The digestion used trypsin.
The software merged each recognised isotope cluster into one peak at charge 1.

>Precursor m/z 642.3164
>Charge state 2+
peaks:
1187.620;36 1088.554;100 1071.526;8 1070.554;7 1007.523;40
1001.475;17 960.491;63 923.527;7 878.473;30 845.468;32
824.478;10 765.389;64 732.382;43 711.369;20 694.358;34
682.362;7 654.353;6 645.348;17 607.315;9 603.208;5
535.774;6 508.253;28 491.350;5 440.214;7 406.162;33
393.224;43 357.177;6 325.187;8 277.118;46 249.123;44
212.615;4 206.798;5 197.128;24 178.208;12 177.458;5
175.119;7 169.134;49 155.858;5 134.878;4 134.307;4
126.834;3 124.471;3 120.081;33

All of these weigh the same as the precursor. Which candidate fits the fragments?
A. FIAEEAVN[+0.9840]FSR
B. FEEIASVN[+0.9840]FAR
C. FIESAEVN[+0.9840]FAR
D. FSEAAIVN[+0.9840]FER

B (FEEIASVN[+0.9840]FAR).

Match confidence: 99%
Assignments: [(175.119, "y1"), (393.224, "y3"), (508.253, "y4"), (607.315, "y5"), (694.358, "y6"), (765.389, "y7"), (878.473, "y8"), (1007.523, "y9"), (277.118, "b2"), (406.162, "b3"), (249.123, "a2"), (120.081, "imm(F)")]